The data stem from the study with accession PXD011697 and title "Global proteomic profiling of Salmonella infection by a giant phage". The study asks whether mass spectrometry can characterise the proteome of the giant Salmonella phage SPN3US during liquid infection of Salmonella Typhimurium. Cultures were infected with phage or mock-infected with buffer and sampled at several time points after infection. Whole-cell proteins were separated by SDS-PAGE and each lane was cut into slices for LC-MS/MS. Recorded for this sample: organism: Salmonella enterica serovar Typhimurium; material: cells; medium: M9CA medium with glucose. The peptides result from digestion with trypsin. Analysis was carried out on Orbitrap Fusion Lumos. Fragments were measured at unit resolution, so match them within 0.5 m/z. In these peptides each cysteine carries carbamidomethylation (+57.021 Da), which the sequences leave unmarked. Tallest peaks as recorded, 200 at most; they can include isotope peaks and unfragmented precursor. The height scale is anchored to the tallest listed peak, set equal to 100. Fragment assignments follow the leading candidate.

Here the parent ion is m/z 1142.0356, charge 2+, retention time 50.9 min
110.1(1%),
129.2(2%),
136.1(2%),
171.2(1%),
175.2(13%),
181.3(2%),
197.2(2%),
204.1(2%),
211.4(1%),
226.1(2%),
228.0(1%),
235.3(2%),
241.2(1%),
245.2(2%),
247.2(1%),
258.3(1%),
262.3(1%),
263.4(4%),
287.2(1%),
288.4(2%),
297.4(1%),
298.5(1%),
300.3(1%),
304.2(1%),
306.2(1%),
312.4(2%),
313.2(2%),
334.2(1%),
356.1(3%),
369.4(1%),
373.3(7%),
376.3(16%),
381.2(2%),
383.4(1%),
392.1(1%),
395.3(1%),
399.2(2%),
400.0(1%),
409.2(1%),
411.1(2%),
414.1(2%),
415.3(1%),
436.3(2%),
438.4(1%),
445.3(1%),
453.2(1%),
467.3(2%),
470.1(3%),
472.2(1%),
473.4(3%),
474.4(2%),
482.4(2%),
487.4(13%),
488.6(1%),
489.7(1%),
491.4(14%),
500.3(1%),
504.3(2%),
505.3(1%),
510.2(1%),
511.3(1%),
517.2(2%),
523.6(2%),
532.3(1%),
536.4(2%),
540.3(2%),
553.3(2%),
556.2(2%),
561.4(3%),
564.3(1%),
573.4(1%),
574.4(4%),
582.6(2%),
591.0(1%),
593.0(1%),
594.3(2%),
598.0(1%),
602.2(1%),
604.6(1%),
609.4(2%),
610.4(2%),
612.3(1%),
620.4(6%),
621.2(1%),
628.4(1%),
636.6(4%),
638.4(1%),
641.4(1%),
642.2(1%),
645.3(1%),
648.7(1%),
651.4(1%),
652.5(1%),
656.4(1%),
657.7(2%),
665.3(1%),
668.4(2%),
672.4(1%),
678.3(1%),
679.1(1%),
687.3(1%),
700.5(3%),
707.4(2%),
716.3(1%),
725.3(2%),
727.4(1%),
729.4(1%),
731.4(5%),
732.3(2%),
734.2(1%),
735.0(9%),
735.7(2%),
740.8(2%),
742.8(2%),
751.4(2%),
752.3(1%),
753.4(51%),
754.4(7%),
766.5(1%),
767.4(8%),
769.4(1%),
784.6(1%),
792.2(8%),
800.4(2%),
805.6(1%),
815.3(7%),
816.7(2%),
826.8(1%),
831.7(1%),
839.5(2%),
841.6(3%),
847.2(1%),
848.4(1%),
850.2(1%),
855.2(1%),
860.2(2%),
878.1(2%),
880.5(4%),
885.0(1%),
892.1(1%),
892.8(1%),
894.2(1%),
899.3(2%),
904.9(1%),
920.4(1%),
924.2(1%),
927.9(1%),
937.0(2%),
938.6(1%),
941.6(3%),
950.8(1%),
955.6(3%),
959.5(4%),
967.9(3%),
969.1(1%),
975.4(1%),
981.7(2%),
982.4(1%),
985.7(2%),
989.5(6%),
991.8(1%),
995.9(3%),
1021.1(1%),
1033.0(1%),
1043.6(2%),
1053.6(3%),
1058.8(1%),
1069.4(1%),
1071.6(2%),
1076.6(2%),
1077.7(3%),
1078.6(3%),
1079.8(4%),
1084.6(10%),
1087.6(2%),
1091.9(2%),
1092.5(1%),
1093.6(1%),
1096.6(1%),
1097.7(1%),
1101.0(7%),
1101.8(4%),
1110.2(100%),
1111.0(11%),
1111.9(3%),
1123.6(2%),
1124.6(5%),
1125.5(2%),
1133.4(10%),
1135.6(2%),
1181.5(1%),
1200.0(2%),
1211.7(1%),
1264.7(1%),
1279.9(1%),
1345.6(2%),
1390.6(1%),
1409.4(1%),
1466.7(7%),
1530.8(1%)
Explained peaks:
m/z 175.2: y1
m/z 373.3: y3
m/z 487.4: y4
m/z 700.5: b6
m/z 735.0: y12^2
m/z 753.4: y6
m/z 754.4: y6 13C
m/z 815.3: b7
m/z 1084.6: b9 or y9
m/z 1133.4: p-18^2
Best candidate: KLPM[Oxidation]VDDLRDESDHENPTR - 0.99
Modifications: oxidation on M4
Error: -1.3 ppm
Bond coverage: 6 of 18
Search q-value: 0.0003
Observed mass: 2282.057 Da
Order not fixed by the main ion series: K1-D6, L8-D13, H14-E15, P17-T18